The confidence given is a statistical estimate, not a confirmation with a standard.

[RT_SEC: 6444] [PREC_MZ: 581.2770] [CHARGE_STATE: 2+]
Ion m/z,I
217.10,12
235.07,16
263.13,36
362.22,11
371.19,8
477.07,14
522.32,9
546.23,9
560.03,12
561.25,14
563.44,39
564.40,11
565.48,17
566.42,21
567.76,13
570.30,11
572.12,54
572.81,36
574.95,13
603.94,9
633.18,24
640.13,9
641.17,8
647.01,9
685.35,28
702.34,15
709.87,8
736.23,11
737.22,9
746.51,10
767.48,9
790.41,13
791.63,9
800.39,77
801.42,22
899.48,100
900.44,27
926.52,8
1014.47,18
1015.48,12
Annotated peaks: 235.07 a2, 263.13 b2, 362.22 b3, 477.07 b4, 522.32 y4, 572.12 precursor-H2O(2+), 685.35 y5, 800.39 y6, 801.42 y6+i, 899.48 y7, 900.44 y7+i, 1014.47 y8
Proposed peptides:
1. FDVDYDFLK: 0.99
Modifications: none; Precursor error: +0.4 ppm; Intensity explained: 52%; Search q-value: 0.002; Observed mass: 1160.539 Da; Peptide ends: one end was not made by the enzyme

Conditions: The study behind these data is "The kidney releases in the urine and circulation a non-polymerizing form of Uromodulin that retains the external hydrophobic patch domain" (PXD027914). Source organism: Homo sapiens. Sample details: method: Orbitrap Fusion Lumos, trypsin digest, CID. The digestion used trypsin. Frag. method: CID. Expect fragment mass errors of up to 0.5 m/z.